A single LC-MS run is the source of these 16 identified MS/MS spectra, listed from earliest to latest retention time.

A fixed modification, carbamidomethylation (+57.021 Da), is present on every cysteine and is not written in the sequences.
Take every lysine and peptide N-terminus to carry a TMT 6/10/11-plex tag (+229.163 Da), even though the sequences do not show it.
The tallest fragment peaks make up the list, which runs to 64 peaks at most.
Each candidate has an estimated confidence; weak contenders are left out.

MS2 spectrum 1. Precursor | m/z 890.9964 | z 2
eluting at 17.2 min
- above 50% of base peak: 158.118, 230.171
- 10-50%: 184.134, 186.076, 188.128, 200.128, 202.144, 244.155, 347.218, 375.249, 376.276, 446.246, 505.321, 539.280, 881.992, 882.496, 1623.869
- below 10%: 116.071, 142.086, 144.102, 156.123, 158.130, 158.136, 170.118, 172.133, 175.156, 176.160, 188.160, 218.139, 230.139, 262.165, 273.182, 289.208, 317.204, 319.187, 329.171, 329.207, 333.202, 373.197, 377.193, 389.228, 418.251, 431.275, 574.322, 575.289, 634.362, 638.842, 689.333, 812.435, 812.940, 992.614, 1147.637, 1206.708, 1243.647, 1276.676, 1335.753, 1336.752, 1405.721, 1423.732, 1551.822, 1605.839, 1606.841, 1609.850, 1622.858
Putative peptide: SEENTKEEK - confident, 99%
Elemental formula: C67[13C]12H132N15[15N]3O27; Monoisotopic mass: 1779.9823 Da; Matched intensity: 34%; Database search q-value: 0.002; Source protein: Hsc70-interacting protein (St13, Q99L47); Observed mass: 1779.978 Da; Order taken from the database: T5-K6
What each peak is:
* 230.171 = whole tag
* 376.276 = y1
* 882.496 = prec-17(2+)
* 881.992 = prec-18(2+)
* 505.321 = y2
* 446.246 = b2
* 1276.676 = b7
* 317.204 = b1
* 634.362 = y3
* 575.289 = b3
* 689.333 = b4
* 1206.708 = y6
* 1405.721 = b8
* 418.251 = a2
* 638.842 = b7(2+)
* 289.208 = a1
* 1147.637 = b6
* 574.322 = b6(2+)
* 1336.752 = y7 isotope
* 1335.753 = y7

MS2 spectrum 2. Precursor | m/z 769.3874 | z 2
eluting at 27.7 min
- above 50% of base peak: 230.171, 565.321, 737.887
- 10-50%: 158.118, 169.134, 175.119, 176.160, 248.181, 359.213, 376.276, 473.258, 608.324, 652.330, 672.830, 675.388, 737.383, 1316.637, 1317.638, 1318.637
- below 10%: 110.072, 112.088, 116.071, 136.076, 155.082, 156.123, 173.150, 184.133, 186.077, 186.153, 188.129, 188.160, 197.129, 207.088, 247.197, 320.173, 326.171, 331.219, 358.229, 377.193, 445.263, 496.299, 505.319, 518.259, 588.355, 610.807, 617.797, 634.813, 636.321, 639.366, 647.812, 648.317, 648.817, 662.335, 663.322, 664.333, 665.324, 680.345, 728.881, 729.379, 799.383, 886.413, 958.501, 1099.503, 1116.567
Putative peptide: ENYYSM(ox)EK - confident, 99%
Elemental formula: C62[13C]8H106N12[15N]2O22S; Monoisotopic mass: 1536.7536 Da; Matched intensity: 42%; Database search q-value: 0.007; Source protein: AHNAK nucleoprotein 2 (Ahnak2, A0A7N9VR94); Observed mass: 1536.760 Da; Order taken from the database: none
What each peak is:
* 230.171 = whole tag
* 737.887 = prec-64(2+) isotope
* 737.383 = prec-64(2+)
* 376.276 = y1
* 359.213 = b1
* 608.324 = a3
* 473.258 = b2
* 675.388 = y4-64
* 136.076 = imm Y
* 331.219 = a1
* 505.319 = y2
* 636.321 = b3
* 799.383 = b4
* 588.355 = y3-64
* 445.263 = a2
* 886.413 = b5

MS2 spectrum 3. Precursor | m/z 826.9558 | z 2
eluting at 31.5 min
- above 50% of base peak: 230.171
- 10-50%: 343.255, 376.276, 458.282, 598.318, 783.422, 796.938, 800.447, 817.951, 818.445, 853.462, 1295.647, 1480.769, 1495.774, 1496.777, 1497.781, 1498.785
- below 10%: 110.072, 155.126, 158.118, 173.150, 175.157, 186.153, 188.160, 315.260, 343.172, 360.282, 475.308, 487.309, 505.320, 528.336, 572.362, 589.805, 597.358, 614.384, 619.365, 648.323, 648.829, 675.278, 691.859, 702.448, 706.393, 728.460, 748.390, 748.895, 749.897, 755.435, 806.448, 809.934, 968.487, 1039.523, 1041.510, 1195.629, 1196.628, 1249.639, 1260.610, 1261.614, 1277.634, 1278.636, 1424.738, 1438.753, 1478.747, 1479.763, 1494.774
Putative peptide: IDRADFSNEK - confident, 99%
Elemental formula: C66[13C]8H119N17[15N]2O23; Monoisotopic mass: 1651.8935 Da; Matched intensity: 63%; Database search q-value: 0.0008; Source protein: Acylphosphatase-2 (Acyp2, P56375); Observed mass: 1651.897 Da; Order taken from the database: none
What each peak is:
* 230.171 = whole tag
* 800.447 = b5
* 853.462 = y5
* 376.276 = y1
* 598.318 = y8(2+)
* 818.445 = prec-17(2+)
* 458.282 = b2
* 783.422 = b5-17
* 817.951 = prec-18(2+)
* 343.255 = b1
* 343.172 = int. DRA
* 1039.523 = y7
* 614.384 = b3
* 315.260 = a1
* 505.320 = y2
* 706.393 = y4
* 619.365 = y3
* 1278.636 = b9 isotope
* 589.805 = y8-17(2+)
* 1249.639 = a9
* 968.487 = y6
* 1277.634 = b9
* 1196.628 = y8 isotope
* 1195.629 = y8
* 597.358 = b3-17
* 487.309 = y2-18
* 1261.614 = b9-17 isotope
* 1260.610 = b9-17

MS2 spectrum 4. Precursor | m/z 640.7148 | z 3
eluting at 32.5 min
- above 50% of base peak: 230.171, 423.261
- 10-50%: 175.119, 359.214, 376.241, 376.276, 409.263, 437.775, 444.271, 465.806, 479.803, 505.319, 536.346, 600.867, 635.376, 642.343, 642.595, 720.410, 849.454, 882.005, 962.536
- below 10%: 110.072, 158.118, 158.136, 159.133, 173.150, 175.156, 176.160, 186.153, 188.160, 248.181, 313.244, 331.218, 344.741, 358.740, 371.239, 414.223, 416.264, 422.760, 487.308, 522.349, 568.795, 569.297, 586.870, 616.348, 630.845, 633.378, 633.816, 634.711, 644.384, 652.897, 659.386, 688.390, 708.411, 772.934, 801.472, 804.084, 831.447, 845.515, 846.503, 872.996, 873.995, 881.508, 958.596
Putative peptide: EKEILESQEK - confident, 99%
Elemental formula: C76[13C]12H149N16[15N]3O27; Monoisotopic mass: 1919.1184 Da; Matched intensity: 59%; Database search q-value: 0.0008; Source protein: Kinesin-like protein KIF16B (Kif16b, B1AVY7); Observed mass: 1919.123 Da; Order taken from the database: none
What each peak is:
* 230.171 = whole tag
* 423.261 = b3(2+)
* 376.276 = y1
* 479.803 = b4(2+)
* 720.410 = y4
* 600.867 = b6(2+)
* 536.346 = b5(2+)
* 505.319 = y2
* 849.454 = y5
* 962.536 = y6
* 359.214 = b1
* 635.376 = b7-18(2+)
* 644.384 = b7(2+)
* 845.515 = b3
* 616.348 = y3-17
* 634.711 = prec-18(3+)
* 331.218 = a1
* 487.308 = y2-18
* 633.378 = y3
* 831.447 = y5-18
* 958.596 = b4
* 708.411 = b8(2+)
* 772.934 = b9(2+)
* 358.740 = b2(2+)

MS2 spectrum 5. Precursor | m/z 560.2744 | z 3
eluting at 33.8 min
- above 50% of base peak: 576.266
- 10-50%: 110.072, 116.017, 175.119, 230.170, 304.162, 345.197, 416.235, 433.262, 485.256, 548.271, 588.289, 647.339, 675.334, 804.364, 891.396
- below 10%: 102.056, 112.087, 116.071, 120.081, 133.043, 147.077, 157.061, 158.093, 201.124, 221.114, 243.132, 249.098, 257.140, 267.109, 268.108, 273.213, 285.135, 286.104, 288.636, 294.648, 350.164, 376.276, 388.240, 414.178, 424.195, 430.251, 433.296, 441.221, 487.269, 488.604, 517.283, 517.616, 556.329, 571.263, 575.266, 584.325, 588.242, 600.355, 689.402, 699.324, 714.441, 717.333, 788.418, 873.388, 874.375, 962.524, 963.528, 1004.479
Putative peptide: DACVISSEFHER - confident, 99%
Elemental formula: C68[13C]4H112N19[15N]O24S; Monoisotopic mass: 1677.7984 Da; Matched intensity: 74%; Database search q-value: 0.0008; Source protein: Transmembrane 9 superfamily member 2 (Tm9sf2, P58021); Observed mass: 1677.801 Da; Order taken from the database: none
What each peak is:
* 576.266 = b3
* 675.334 = b4
* 891.396 = y7
* 175.119 = y1
* 416.235 = b2
* 548.271 = a3
* 588.289 = y4
* 647.339 = a4
* 345.197 = b1
* 110.072 = imm H
* 230.170 = whole tag
* 804.364 = y6
* 304.162 = y2
* 441.221 = y3
* 285.135 = int. FH
* 388.240 = a2
* 267.109 = int. HE
* 120.081 = imm F
* 1004.479 = y8
* 717.333 = y5
* 221.114 = y3(2+)
* 133.043 = imm C(cam)
* 424.195 = y3-17
* 294.648 = y4(2+)
* 788.418 = b5
* 102.056 = imm E
* 414.178 = int. EFH
* 158.093 = y1-17
* 201.124 = int. IS
* 350.164 = y5-18(2+)
* 874.375 = y7-17
* 873.388 = y7-18
* 699.324 = y5-18
* 112.087 = imm R-17
* 571.263 = y4-17
* 249.098 = int. HE-18
* 257.140 = int. FH-28

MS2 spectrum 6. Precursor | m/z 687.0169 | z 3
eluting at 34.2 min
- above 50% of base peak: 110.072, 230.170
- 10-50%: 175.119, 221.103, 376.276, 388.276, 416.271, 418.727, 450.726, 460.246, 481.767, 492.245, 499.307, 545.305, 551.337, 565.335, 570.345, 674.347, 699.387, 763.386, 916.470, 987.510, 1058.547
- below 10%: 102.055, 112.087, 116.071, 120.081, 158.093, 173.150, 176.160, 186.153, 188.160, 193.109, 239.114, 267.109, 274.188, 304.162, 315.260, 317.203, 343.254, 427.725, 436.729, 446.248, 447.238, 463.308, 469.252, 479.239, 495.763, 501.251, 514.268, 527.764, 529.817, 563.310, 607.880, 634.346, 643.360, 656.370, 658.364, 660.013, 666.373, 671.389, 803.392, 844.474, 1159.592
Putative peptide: SVM(ox)AEHTAALEELQER - confident, 99%
Elemental formula: C83[13C]4H144N23[15N]O31S; Monoisotopic mass: 2058.0255 Da; Matched intensity: 65%; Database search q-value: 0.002; Source protein: Limbin (Evc2, Q8K1G2); Observed mass: 2058.029 Da; Order taken from the database: L13-Q14
What each peak is:
* 110.072 = imm H
* 230.170 = whole tag
* 175.119 = y1
* 699.387 = b5-64
* 763.386 = b5
* 416.271 = b2
* 388.276 = a2
* 570.345 = b4-64
* 987.510 = y8
* 1058.547 = y9
* 492.245 = b7-18(2+)
* 545.305 = y4
* 499.307 = b3-64
* 674.347 = y5
* 221.103 = int. HT-18
* 916.470 = y7
* 450.726 = b6(2+)
* 158.093 = y1-17
* 1159.592 = y10
* 803.392 = y6
* 317.203 = b1
* 563.310 = b3
* 634.346 = b4
* 304.162 = y2
* 239.114 = int. HT
* 267.109 = int. EH
* 102.055 = imm E
* 112.087 = imm R-17
* 501.251 = b7(2+)
* 527.764 = b8-18(2+)

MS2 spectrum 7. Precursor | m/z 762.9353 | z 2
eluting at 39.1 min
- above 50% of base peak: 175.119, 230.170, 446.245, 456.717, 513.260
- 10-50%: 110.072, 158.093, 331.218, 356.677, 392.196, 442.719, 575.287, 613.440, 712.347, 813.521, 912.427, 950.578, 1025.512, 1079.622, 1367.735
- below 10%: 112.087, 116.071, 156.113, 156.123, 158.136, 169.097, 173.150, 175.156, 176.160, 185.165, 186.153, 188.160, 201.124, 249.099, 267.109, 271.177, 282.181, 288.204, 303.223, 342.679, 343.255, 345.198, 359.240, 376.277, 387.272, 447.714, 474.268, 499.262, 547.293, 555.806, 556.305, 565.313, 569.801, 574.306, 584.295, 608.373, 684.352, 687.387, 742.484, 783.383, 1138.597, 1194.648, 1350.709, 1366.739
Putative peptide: TDEHAELIVLR - confident, 99%
Elemental formula: C64[13C]4H114N17[15N]O21; Monoisotopic mass: 1523.8510 Da; Matched intensity: 72%; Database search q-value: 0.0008; Source protein: Sialidase-2 (Neu2, Q9JMH3); Observed mass: 1523.856 Da; Order taken from the database: none
What each peak is:
* 456.717 = b6(2+)
* 446.245 = b2
* 175.119 = y1
* 513.260 = b7(2+)
* 230.170 = whole tag
* 575.287 = b3
* 110.072 = imm H
* 613.440 = y5
* 1079.622 = y9
* 392.196 = b5(2+)
* 912.427 = b6
* 950.578 = y8
* 158.093 = y1-17
* 331.218 = b1
* 712.347 = b4
* 813.521 = y7
* 1025.512 = b7
* 271.177 = y2-17
* 303.223 = a1
* 783.383 = b5
* 684.352 = a4
* 547.293 = a3
* 1194.648 = y10
* 569.801 = b8(2+)
* 288.204 = y2
* 387.272 = y3
* 112.087 = imm R-17
* 267.109 = int. EH
* 1138.597 = b8
* 742.484 = y6
* 249.099 = int. EH-18
* 447.714 = b6-18(2+)

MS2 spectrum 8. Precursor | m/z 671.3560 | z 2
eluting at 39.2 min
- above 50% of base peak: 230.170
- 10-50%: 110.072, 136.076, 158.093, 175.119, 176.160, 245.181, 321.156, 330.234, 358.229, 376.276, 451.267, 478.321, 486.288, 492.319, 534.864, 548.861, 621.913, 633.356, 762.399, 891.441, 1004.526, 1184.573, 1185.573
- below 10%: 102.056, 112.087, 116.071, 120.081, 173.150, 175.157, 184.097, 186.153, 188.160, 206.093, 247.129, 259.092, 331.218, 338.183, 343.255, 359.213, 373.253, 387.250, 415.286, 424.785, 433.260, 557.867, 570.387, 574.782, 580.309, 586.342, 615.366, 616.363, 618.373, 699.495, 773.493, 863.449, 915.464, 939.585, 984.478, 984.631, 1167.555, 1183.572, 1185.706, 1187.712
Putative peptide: QQFEELYR - confident, 99%
Elemental formula: C58[13C]4H93N14[15N]O18; Monoisotopic mass: 1340.6928 Da; Matched intensity: 47%; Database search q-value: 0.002; Source protein: Nucleoporin NUP188 (Nup188, Q6ZQH8); Observed mass: 1340.697 Da; Order taken from the database: none
What each peak is:
* 230.170 = whole tag
* 175.119 = y1
* 891.441 = b5
* 136.076 = imm Y
* 358.229 = b1
* 486.288 = b2
* 451.267 = y3
* 762.399 = b4
* 158.093 = y1-17
* 330.234 = a1
* 1004.526 = b6
* 633.356 = b3
* 321.156 = y2-17
* 120.081 = imm F
* 580.309 = y4
* 102.056 = imm E
* 863.449 = a5
* 112.087 = imm R-17
* 984.478 = y7
* 338.183 = y2

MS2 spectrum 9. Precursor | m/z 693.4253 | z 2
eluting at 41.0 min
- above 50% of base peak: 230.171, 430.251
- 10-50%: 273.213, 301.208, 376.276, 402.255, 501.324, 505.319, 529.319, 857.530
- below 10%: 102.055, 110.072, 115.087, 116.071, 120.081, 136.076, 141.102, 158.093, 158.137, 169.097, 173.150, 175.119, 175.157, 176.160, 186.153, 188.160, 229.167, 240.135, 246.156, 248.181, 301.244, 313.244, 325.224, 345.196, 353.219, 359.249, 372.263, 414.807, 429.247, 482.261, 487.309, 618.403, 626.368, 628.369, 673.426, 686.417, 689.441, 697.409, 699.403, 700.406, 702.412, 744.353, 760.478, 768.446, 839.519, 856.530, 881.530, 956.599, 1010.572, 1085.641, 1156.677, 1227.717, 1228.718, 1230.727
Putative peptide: AEVPAALEK - confident, 99%
Elemental formula: C57[13C]8H110N12[15N]2O18; Monoisotopic mass: 1384.8332 Da; Matched intensity: 82%; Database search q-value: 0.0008; Source protein: Thiamine-triphosphatase (Thtpa, Q8JZL3); Observed mass: 1384.836 Da; Order taken from the database: none
What each peak is:
* 430.251 = b2
* 230.171 = whole tag
* 857.530 = y6
* 376.276 = y1
* 529.319 = b3
* 301.208 = b1
* 402.255 = a2
* 501.324 = a3
* 273.213 = a1
* 505.319 = y2
* 618.403 = y3
* 768.446 = b6
* 689.441 = y4
* 697.409 = b5
* 240.135 = int. PAA
* 956.599 = y7
* 760.478 = y5
* 169.097 = int. PA
* 881.530 = b7
* 1085.641 = y8
* 1010.572 = b8
* 487.309 = y2-18
* 839.519 = y6-18
* 482.261 = int. PAALE
* 626.368 = b4
* 353.219 = int. PAAL
* 141.102 = int. PA-28
* 102.055 = imm E
* 359.249 = y1-17

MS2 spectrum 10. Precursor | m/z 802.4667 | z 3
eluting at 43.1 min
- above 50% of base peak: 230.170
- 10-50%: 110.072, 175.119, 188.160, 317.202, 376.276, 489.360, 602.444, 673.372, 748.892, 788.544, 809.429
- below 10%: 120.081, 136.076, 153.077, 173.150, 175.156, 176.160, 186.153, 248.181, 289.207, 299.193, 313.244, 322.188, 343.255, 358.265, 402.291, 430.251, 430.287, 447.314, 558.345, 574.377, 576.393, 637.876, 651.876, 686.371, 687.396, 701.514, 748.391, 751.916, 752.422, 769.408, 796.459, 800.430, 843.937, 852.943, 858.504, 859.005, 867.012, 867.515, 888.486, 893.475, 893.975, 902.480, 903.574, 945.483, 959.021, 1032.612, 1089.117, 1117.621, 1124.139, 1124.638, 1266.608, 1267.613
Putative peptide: SLQDQGSKAEDSVLLK - confident, 99%
Elemental formula: C96[13C]12H184N23[15N]3O34; Monoisotopic mass: 2404.3782 Da; Matched intensity: 69%; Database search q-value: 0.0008; Source protein: Protein Hook homolog 3 (Hook3, Q8BUK6); Observed mass: 2404.378 Da; Order taken from the database: Q5-S7
What each peak is:
* 230.170 = whole tag
* 376.276 = y1
* 673.372 = b4
* 809.429 = b11(2+)
* 788.544 = y5
* 489.360 = y2
* 602.444 = y3
* 317.202 = b1
* 867.515 = y12(2+) isotope
* 558.345 = b3
* 651.876 = b8(2+)
* 430.287 = b2
* 867.012 = y12(2+)
* 358.265 = y1-18
* 902.480 = b13(2+)
* 852.943 = b12(2+)
* 945.483 = b7
* 752.422 = b10(2+) isotope
* 959.021 = b14(2+)
* 687.396 = b9(2+)
* 289.207 = a1
* 402.291 = a2
* 796.459 = prec-18(3+)
* 701.514 = y4
* 903.574 = y6
* 893.975 = b13-18(2+) isotope
* 858.504 = y12-17(2+)
* 751.916 = b10(2+)
* 843.937 = b12-18(2+)
* 800.430 = b11-18(2+)
* 893.475 = b13-18(2+)
* 1032.612 = y7

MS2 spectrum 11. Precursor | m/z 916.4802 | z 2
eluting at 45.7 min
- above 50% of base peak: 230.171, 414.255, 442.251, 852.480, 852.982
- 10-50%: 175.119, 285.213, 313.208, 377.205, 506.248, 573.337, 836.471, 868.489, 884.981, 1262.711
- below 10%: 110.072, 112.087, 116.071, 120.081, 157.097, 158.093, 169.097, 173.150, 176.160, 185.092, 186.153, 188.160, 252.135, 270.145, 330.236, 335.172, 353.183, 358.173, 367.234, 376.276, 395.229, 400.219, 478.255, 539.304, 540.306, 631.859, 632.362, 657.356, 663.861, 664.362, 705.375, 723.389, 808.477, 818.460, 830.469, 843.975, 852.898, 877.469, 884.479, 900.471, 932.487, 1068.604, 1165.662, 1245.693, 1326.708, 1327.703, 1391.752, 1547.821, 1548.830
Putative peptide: M(ox)EPPSIPATM(ox)VLER - probable, 90%
Elemental formula: C76[13C]4H135N18[15N]O25S2; Monoisotopic mass: 1830.9422 Da; Matched intensity: 48%; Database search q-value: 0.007; Source protein: Cardiomyopathy-associated protein 5 (Cmya5, Q70KF4); Observed mass: 1830.946 Da; Order taken from the database: P3-I6, P7-E13
What each peak is:
* 442.251 = b2-64
* 230.171 = whole tag
* 1262.711 = y12-64
* 175.119 = y1
* 868.489 = y8-64
* 836.471 = b6-64
* 506.248 = b2
* 884.981 = prec-64(2+) isotope
* 377.205 = b1
* 900.471 = b6
* 884.479 = prec-64(2+)
* 723.389 = b5-64
* 1165.662 = y11-64
* 632.362 = y12-64(2+) isotope
* 631.859 = y12-64(2+)
* 478.255 = a2
* 158.093 = y1-17
* 1068.604 = y10-64
* 539.304 = b3-64
* 1391.752 = y13-64
* 1326.708 = y12
* 400.219 = y3-17
* 112.087 = imm R-17
* 663.861 = y12(2+)
* 932.487 = y8

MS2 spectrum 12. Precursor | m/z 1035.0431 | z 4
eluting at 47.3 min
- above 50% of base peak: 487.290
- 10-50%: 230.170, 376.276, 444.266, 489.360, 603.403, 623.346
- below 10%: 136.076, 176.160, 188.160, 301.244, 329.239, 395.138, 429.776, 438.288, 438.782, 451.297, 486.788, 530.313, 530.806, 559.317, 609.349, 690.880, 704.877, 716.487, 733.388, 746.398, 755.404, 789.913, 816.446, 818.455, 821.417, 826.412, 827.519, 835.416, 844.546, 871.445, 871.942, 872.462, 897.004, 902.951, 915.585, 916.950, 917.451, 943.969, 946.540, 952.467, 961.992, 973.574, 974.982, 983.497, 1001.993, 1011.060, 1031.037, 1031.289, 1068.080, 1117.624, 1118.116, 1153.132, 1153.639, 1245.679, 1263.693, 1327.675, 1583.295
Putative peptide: VDKGDSGQYTCYAVNEVGKDSCTAQLNIK - confident, 99%
Elemental formula: C166[13C]16H294N42[15N]4O58S2; Monoisotopic mass: 4136.1330 Da; Matched intensity: 78%; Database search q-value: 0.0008; Source protein: Titin (Ttn, A2ASS6); Observed mass: 4136.143 Da; Order taken from the database: K3-G4, G18-D20, S21-T23
What each peak is:
* 487.290 = b5(2+)
* 230.170 = whole tag
* 376.276 = y1
* 444.266 = b2
* 603.403 = y3
* 623.346 = b8(2+)
* 489.360 = y2
* 716.487 = y4
* 917.451 = b12(2+) isotope
* 973.574 = b5
* 952.467 = b13(2+)
* 835.416 = b11(2+)
* 916.950 = b12(2+)
* 897.004 = y12(2+)
* 329.239 = b1
* 704.877 = b9(2+)
* 530.313 = int. DKG
* 946.540 = y13(2+)
* 746.398 = b10-18(2+)
* 1068.080 = y15(2+)
* 136.076 = imm Y
* 1263.693 = y9
* 301.244 = a1
* 1153.639 = y17(2+) isotope
* 844.546 = y5
* 755.404 = b10(2+)
* 1001.993 = b14(2+)
* 915.585 = y6
* 395.138 = int. CYA
* 530.806 = b6(2+)
* 559.317 = b7(2+)
* 1153.132 = y17(2+)
* 1011.060 = y14(2+)
* 1245.679 = b8
* 1117.624 = b7
* 826.412 = b11-18(2+)
* 827.519 = y5-17
* 429.776 = b4(2+)

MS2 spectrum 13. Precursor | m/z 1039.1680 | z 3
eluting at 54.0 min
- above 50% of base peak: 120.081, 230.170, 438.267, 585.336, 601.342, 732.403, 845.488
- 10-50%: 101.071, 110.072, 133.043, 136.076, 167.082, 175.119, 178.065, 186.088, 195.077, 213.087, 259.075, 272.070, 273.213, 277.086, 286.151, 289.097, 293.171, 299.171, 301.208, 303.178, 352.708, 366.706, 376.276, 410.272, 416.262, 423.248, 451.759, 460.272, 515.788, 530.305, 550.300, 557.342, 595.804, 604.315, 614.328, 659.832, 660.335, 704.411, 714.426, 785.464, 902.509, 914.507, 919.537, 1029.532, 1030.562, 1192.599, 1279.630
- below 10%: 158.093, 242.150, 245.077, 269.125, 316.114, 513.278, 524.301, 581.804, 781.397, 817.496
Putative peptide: AHFFLGQCQLEM(ox)ESYDEAIANLQR - confident, 99%
Elemental formula: C133[13C]4H208N35[15N]O43S2; Monoisotopic mass: 3114.4742 Da; Matched intensity: 87%; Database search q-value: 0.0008; Source protein: E3 ubiquitin-protein ligase CHIP (Stub1, Q9WUD1); Observed mass: 3114.482 Da; Order taken from the database: L10-E13
What each peak is:
* 438.267 = b2
* 585.336 = b3
* 601.342 = y5
* 732.403 = b4
* 120.081 = imm F
* 230.170 = whole tag
* 845.488 = b5
* 175.119 = y1
* 301.208 = b1
* 366.706 = b4(2+)
* 289.097 = int. QC
* 530.305 = y4
* 293.171 = b3(2+)
* 1030.562 = b7
* 914.507 = y8
* 259.075 = int. EM(ox)-18
* 557.342 = a3
* 902.509 = b6
* 410.272 = a2
* 136.076 = imm Y
* 423.248 = b5(2+)
* 714.426 = y6
* 785.464 = y7
* 1029.532 = y9
* 515.788 = b7(2+)
* 186.088 = int. GQ
* 660.335 = b9(2+) isotope
* 704.411 = a4
* 277.086 = int. EM(ox)
* 595.804 = b8(2+)
* 273.213 = a1
* 110.072 = imm H
* 303.178 = y2
* 416.262 = y3
* 299.171 = int. LGQ
* 659.832 = b9(2+)
* 1279.630 = y11
* 451.759 = b6(2+)
* 133.043 = imm C(cam)
* 1192.599 = y10
* 286.151 = y2-17
* 101.071 = imm Q
* 513.278 = y4-17
* 817.496 = a5
* 242.150 = int. QL
* 245.077 = int. DE
* 158.093 = y1-17
* 316.114 = int. DEA

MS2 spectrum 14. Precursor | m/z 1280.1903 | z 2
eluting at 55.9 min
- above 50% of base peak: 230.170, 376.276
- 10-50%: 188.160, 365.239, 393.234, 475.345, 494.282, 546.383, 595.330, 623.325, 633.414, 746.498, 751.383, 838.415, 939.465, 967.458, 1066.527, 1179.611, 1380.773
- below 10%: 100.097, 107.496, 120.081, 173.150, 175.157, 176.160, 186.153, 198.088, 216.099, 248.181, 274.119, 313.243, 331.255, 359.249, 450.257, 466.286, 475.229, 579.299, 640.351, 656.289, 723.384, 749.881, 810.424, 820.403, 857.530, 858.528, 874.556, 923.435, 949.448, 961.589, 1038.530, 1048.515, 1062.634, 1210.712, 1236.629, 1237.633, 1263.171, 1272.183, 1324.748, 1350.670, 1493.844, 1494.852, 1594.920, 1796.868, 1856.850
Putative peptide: YTEQSEVIGNFTSQLSAVK - confident, 99%
Elemental formula: C108[13C]8H185N25[15N]2O37; Monoisotopic mass: 2558.3634 Da; Matched intensity: 89%; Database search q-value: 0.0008; Source protein: CAP-Gly domain-containing linker protein 1 (Clip1, Q922J3); Observed mass: 2558.366 Da; Order taken from the database: none
What each peak is:
* 230.170 = whole tag
* 376.276 = y1
* 967.458 = b6
* 633.414 = y4
* 475.345 = y2
* 1066.527 = b7
* 393.234 = b1
* 623.325 = b3
* 751.383 = b4
* 365.239 = a1
* 494.282 = b2
* 546.383 = y3
* 838.415 = b5
* 746.498 = y5
* 1179.611 = b8
* 595.330 = a3
* 939.465 = a6
* 1380.773 = y11
* 466.286 = a2
* 961.589 = y7
* 949.448 = b6-18
* 120.081 = imm F
* 723.384 = a4
* 1038.530 = a7
* 1062.634 = y8
* 1237.633 = b9 isotope
* 820.403 = b5-18
* 874.556 = y6
* 810.424 = a5
* 1236.629 = b9
* 1048.515 = b7-18
* 858.528 = y6-17 isotope
* 1350.670 = b10
* 198.088 = int. QS-18
* 857.530 = y6-17
* 1493.844 = y12
* 216.099 = int. QS
* 359.249 = y1-17
* 1796.868 = b14-17

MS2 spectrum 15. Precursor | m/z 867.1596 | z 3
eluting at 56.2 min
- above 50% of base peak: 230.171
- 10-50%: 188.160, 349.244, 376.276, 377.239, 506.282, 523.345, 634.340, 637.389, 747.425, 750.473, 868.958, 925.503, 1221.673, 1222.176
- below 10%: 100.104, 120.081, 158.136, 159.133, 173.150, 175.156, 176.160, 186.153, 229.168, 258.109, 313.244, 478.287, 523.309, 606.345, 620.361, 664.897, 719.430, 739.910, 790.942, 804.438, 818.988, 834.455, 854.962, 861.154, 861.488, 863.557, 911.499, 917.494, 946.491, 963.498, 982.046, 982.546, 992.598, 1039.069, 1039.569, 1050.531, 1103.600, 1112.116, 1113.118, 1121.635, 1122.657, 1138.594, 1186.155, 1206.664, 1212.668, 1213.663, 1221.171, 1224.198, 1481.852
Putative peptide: FEQLSESAKEELINFK - confident, 99%
Elemental formula: C110[13C]12H194N23[15N]3O35; Monoisotopic mass: 2598.4514 Da; Matched intensity: 76%; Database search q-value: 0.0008; Source protein: Sorting nexin-5 (Snx5, Q9D8U8); Observed mass: 2598.457 Da; Order taken from the database: A8-K9
What each peak is:
* 230.171 = whole tag
* 376.276 = y1
* 637.389 = y3
* 634.340 = b3
* 506.282 = b2
* 868.958 = b11(2+)
* 523.345 = y2
* 377.239 = b1
* 750.473 = y4
* 349.244 = a1
* 925.503 = b12(2+)
* 747.425 = b4
* 963.498 = b6
* 804.438 = b10(2+)
* 863.557 = y5
* 478.287 = a2
* 1039.569 = b14(2+) isotope
* 982.546 = b13(2+) isotope
* 861.488 = prec-17(3+)
* 818.988 = y10(2+)
* 834.455 = b5
* 1039.069 = b14(2+)
* 606.345 = a3
* 739.910 = b9(2+)
* 992.598 = y6
* 120.081 = imm F
* 982.046 = b13(2+)
* 719.430 = a4
* 1050.531 = b7
* 1103.600 = b15-18(2+)
* 1121.635 = y7
* 861.154 = prec-18(3+)
* 1112.116 = y15(2+)
* 258.109 = int. EQ
* 620.361 = y3-17

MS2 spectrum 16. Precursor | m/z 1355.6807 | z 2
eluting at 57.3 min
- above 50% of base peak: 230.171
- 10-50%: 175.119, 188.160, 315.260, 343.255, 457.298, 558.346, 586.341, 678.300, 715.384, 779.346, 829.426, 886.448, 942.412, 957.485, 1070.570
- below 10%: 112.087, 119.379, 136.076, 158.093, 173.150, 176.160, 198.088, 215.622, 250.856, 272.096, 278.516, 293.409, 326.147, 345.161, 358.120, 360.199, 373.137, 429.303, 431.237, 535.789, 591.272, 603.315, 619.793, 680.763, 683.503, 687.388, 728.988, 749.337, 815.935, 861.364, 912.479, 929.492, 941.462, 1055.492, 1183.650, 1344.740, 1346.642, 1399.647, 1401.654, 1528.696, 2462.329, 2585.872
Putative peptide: LNEENGALLQCALLYTSCAGQR - confident, 99%
Elemental formula: C111[13C]4H189N32[15N]O38S2; Monoisotopic mass: 2709.3417 Da; Matched intensity: 83%; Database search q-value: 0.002; Source protein: SEC24 homolog C, COPII coat complex component (Sec24c, G3X972); Observed mass: 2709.347 Da; Order taken from the database: C11-L13, G20-Q21
What each peak is:
* 230.171 = whole tag
* 957.485 = b7
* 343.255 = b1
* 315.260 = a1
* 586.341 = b3
* 715.384 = b4
* 457.298 = b2
* 175.119 = y1
* 558.346 = a3
* 829.426 = b5
* 886.448 = b6
* 779.346 = y7
* 1070.570 = b8
* 942.412 = y8
* 678.300 = y6
* 1055.492 = y9
* 929.492 = a7
* 687.388 = a4
* 429.303 = a2
* 431.237 = y4
* 1183.650 = b9
* 158.093 = y1-17
* 1399.647 = y12
* 591.272 = y5
* 941.462 = y17(2+)
* 112.087 = imm R-17
* 360.199 = y3
* 136.076 = imm Y
* 345.161 = int. CAL
* 373.137 = int. NEE

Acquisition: Species: Mus musculus. Sample conditions: strain: C57BL/6 background; material: tibialis anterior muscle; health: mixed: healthy and Duchenne muscular dystrophy models; time: 16 weeks of age; multiplexed genotypes: wild type, mdx, mdx52 (3 mice each); fraction: IEF fraction 50. The protease here was trypsin. MS instrument: Q Exactive | fragmentation: HCD.